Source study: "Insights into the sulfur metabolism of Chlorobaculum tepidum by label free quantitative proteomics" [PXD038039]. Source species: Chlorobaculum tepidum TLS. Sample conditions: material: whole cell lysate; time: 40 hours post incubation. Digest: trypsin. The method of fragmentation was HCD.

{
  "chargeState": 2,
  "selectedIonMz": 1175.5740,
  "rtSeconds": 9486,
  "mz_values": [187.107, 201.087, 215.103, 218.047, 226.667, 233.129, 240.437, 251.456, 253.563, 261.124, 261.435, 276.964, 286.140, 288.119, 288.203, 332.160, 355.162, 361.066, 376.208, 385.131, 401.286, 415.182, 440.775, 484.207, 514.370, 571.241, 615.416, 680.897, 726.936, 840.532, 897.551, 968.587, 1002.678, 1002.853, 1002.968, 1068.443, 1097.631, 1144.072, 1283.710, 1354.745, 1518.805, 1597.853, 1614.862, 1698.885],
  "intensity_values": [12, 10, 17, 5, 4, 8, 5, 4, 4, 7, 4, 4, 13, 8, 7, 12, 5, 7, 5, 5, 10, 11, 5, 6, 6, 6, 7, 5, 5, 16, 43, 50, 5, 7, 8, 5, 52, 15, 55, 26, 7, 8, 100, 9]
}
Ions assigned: {"y14": 1614.862, "y11": 1283.710, "y10": 1097.631, "y9": 968.587, "y8": 897.551, "y12": 1354.745, "b2": 215.103, "y7": 840.532, "b3": 286.140, "a2": 187.107, "internal-PYA": 332.160, "b4": 415.182, "internal-AE": 201.087, "y3": 401.286, "internal-PY-CO": 233.129, "internal-AES": 288.119, "internal-PY": 261.124, "y5": 615.416, "y2": 288.203, "b6-H2O": 571.241, "y4": 514.370, "b5-H2O": 484.207, "internal-EAGP": 355.162}
Candidate sequences:
  DVAESSM(ox)PYAWEAGPQTLLLR | 99%
Modified residues: oxidation on M7
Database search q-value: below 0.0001
Residues the ladder does not order: D1-V2, S5-M7, P8-Y9, P15-Q16, L20-R21